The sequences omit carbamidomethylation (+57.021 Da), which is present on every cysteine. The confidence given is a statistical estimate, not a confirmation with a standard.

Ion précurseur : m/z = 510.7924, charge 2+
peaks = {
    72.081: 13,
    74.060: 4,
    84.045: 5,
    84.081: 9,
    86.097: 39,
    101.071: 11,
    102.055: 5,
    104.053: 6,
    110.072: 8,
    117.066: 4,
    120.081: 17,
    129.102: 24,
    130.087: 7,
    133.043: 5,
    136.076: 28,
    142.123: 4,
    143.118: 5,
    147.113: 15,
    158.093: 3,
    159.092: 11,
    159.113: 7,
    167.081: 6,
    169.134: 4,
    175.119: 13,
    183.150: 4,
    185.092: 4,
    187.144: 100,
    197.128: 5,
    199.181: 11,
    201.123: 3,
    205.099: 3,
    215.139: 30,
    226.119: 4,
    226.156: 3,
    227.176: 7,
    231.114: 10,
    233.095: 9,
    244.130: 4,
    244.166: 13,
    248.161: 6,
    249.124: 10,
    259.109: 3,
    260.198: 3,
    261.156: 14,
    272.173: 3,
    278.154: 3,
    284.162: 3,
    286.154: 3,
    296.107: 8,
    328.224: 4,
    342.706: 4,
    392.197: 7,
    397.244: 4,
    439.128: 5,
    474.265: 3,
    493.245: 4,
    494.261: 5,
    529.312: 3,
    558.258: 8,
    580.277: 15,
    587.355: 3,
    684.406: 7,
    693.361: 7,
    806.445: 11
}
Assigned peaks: 147.113 y1; 261.156 y2; 392.197 y3; 493.245 y4; 580.277 y5; 693.361 y6; 806.445 y7; 215.139 b2; 328.224 b3; 129.102 y1-H2O; 130.087 y1-NH3; 244.130 y2-NH3; 197.128 b2-H2O; 74.060 a1; 187.144 a2; 199.181 int. IL-CO; 201.123 int. IS; 205.099 int. TM-CO; 227.176 int. IL; 233.095 int. TM; 84.081 imm K-NH3; 86.097 imm L/I; 104.053 imm M
Proposed peptide: TILISTMNK, probability 99%
Modified residues: none | Molecular formula: C44H81N11O14S | Share of listed intensity explained: 55% | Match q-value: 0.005 | Precursor neutral mass: 1019.570 Da | Residues whose order the peaks leave open: T1-I2

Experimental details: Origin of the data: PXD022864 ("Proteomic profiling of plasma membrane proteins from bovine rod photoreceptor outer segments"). The study's record names Bos taurus and Mus musculus. The proteins had been digested by trypsin. Instrument = Q Exactive HF; fragmentation = HCD.